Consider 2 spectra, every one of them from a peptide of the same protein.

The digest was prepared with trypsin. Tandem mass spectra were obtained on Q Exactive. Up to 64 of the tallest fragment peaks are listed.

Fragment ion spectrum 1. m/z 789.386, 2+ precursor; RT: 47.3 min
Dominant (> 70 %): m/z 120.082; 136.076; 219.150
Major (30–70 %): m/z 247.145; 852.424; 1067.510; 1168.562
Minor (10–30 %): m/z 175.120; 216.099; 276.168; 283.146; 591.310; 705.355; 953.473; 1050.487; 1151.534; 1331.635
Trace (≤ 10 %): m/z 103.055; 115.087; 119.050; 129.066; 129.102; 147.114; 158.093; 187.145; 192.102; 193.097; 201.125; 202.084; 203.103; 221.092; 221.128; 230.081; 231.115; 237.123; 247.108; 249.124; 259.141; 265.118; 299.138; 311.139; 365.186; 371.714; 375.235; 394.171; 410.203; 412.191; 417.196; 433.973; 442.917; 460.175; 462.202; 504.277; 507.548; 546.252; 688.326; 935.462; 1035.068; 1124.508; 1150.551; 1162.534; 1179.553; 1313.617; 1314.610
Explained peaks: 120.082: imm F, 136.076: imm Y, 219.150: a2, 1168.562: y10, 247.145: b2, 1067.510: y9, 852.424: y7, 705.355: y6, 953.473: y8, 175.120: y1, 1331.635: y11, 1151.534: y10-NH3, 283.146: int. FY-CO, 216.099: int. TN, 1050.487: y9-NH3, 591.310: y5, 276.168: y2, 237.123: int. YT-CO, 375.235: y3, 311.139: int. FY, 265.118: int. YT, 247.108: int. YT-H2O, 688.326: y6-NH3, 412.191: int. FYT, 259.141: y2-NH3, 1314.610: y11-NH3, 504.277: y4, 1313.617: y11-H2O, 1150.551: y10-H2O, 201.125: int. VT, 202.084: int. NS, 935.462: y8-H2O, 158.093: y1-NH3, 410.203: b3, 417.196: int. SEVT, 231.115: int. TF-H2O, 249.124: int. TF, 221.128: int. TF-CO
Ranking:
* VFYTNTFNSEVTR: 99%

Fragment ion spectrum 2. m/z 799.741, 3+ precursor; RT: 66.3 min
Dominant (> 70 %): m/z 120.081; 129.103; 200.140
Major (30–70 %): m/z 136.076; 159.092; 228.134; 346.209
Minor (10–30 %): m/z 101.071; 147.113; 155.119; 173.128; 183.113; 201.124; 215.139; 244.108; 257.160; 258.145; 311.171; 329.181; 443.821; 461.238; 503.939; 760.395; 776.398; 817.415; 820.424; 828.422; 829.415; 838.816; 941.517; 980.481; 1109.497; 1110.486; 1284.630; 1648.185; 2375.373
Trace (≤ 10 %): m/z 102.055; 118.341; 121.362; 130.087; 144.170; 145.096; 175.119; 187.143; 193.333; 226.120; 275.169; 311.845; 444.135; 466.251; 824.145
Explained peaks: 200.140: a2, 120.081: imm F, 129.103: y1-H2O, 159.092: imm W, 136.076: imm Y, 346.209: y3, 228.134: b2, 183.113: int. SI-H2O, 173.128: int. SI-CO, 147.113: y1, 817.415: y7, 461.238: y4, 828.422: b8, 201.124: int. SI, 257.160: y2-H2O, 101.071: imm Q, 980.481: y8, 760.395: y6, 776.398: y13-H2O^2, 941.517: b9, 244.108: int. GW, 215.139: int. LT, 258.145: y2-NH3, 311.171: b3-H2O, 329.181: b3, 187.143: int. LT-CO, 102.055: imm E, 275.169: y2, 130.087: y1-NH3
Ranking:
* NLTAGNKEIFSIEYGWLDAQK: 99%

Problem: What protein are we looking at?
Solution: Efflux ABC transporter, permease protein (FUT82_12185, A0A0B7GX42, Treponema phagedenis).

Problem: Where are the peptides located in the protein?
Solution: VFYTNTFNSEVTR (93-105), NLTAGNKEIFSIEYGWLDAQK (107-127).

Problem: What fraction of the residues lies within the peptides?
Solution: A total of 34 of 405 residues (8%).